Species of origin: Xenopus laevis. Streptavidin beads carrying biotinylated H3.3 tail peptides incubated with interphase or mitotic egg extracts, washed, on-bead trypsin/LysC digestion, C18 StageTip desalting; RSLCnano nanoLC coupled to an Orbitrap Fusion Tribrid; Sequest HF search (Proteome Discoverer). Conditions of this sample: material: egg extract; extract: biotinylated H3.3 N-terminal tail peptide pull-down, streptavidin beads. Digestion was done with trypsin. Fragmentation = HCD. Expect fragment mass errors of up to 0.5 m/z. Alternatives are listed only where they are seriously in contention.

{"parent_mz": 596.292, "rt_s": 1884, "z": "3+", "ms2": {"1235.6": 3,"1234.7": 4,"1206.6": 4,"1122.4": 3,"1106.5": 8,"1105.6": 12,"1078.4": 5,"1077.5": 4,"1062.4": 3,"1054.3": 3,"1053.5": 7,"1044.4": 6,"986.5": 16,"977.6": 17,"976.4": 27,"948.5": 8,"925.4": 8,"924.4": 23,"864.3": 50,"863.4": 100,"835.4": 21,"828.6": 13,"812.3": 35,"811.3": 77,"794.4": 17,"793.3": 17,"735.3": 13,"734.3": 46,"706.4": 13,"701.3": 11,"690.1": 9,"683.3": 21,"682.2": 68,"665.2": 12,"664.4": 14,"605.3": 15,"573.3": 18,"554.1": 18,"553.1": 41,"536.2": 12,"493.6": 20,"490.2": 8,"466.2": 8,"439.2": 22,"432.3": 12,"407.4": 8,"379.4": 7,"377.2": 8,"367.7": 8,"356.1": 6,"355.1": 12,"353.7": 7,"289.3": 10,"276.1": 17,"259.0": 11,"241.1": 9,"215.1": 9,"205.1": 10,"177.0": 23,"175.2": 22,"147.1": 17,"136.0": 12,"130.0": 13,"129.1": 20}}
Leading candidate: VVRSYEELEENYTR, 99%
Formula: C77H119N21O28
Monoisotopic mass: 1785.8533 Da
Intensity explained: 72%
Cleavages seen: 10 of 13
Precursor neutral mass: 1785.854 Da
Matched peaks:
136.0: immonium Y
175.2: y1
259.0: y2-NH3
276.1: y2
355.1: b3
367.7: b6 2+
432.3: b7 2+
439.2: y3
536.2: y4-NH3
553.1: y4
554.1: y4 iso1
605.3: b5
664.4: y10-H2O 2+ or y5-H2O
682.2: y5
683.3: y5 iso1
706.4: a6
734.3: b6
735.3: b6 iso1
793.3: y6-H2O
811.3: y6
812.3: y6 iso1
835.4: y13-H2O 2+ or a7
863.4: b7
864.3: b7 iso1
924.4: y7
925.4: y7 iso1
976.4: b8
977.6: b8 iso1
1053.5: y8
1054.3: y8 iso1
1105.6: b9
1106.5: b9 iso1
1234.7: b10
1235.6: b10 iso1